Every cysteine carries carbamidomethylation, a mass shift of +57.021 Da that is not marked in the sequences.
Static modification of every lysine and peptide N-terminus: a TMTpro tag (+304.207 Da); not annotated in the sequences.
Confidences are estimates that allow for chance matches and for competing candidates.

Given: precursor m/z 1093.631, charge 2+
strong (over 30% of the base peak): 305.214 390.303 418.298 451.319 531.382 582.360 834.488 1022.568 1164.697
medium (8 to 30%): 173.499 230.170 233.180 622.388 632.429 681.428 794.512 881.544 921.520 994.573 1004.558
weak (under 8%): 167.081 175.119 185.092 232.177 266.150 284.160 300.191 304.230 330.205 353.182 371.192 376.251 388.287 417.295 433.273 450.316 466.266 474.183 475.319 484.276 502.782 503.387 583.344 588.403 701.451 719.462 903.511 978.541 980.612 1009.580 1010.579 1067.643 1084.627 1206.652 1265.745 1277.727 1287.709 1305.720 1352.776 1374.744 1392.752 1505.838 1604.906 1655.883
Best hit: LITSDSTPSVSLVMK
Confidence: very high
Modifications: only the fixed ones; Elemental formula: C84[13C]14H170N18[15N]4O30S; Calculated mass: 2185.2525 Da; Intensity explained: 84%; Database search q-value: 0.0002; From protein: Inactive phospholipase C-like protein 1 (Plcl1, Q62688); Location: 935-949; Species: Rattus norvegicus; Neutral mass: 2185.247 Da
Ions assigned: 167.081: internal PS-H2O, 185.092: internal PS, 266.150: internal PSV-H2O, 284.160: internal PSV, 300.191: internal VSL, 305.214: whole tag, 371.192: internal PSVS, 390.303: a1, 418.298: b1, 451.319: y1, 484.276: internal PSVSL, 503.387: a2, 531.382: b2, 582.360: y2, 583.344: internal PSVSLV, 632.429: b3, 681.428: y3, 701.451: b4-H2O, 719.462: b4, 794.512: y4, 834.488: b5, 881.544: y5, 903.511: b6-H2O, 921.520: b6, 980.612: y6, 994.573: a7, 1004.558: b7-H2O, 1022.568: b7, 1067.643: y7, 1084.627: prec-H2O^2, 1164.697: y8, 1206.652: b9, 1265.745: y9, 1277.727: a10, 1287.709: b10-H2O, 1305.720: b10, 1352.776: y10, 1374.744: b11-H2O, 1392.752: b11, 1505.838: b12, 1604.906: b13, 1655.883: y13

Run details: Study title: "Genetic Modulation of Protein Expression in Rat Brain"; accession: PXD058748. This one is from Rattus norvegicus. Sample details: material: whole brain. For digestion, trypsin was used. Instrument and fragmentation method: Orbitrap Fusion, HCD.